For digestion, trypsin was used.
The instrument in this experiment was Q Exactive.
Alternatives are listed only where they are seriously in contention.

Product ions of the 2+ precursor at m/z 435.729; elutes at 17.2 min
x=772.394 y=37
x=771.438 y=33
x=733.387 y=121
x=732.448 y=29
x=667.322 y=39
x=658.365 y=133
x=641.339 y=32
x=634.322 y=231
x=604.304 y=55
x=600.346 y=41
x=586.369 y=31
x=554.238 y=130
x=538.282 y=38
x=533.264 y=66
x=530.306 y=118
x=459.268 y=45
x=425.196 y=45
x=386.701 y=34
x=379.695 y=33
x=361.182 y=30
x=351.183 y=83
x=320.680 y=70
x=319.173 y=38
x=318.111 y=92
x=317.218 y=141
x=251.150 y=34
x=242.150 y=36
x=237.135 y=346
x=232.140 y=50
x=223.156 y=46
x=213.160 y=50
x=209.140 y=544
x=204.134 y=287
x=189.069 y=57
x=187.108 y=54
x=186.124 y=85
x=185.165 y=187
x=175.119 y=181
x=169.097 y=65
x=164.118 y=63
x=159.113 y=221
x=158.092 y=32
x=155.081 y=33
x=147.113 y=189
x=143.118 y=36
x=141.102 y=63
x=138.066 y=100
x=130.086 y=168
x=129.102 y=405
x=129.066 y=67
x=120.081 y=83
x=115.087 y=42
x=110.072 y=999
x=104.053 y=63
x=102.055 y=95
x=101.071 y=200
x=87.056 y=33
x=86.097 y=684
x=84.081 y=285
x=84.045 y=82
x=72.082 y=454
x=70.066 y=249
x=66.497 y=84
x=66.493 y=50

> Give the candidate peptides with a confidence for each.
HVGMELGK
Reliability: near certain
Other candidates: none found

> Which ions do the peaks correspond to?
ion	m/z
imm V	72.08
imm E-H2O	84.05
imm K-NH3	84.08
imm L/I	86.10
imm E	102.06
imm M	104.05
imm H	110.07
y1-H2O	129.10
y1-NH3	130.09
y1	147.11
y2-H2O	186.12
y2-NH3	187.11
GM internal	189.07
y2	204.13
a2	209.14
b2	237.14
y3	317.22
GME internal	318.11
b4	425.20
b5	554.24
y6	634.32
b6	667.32
y7	733.39

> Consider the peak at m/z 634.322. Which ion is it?
The signal at m/z 634.322 is annotated y6: the last 6 residues (GMELGK), charge 1+.

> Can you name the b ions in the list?
b2, b4, b5 and b6.

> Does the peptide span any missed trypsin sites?
No missed cleavages.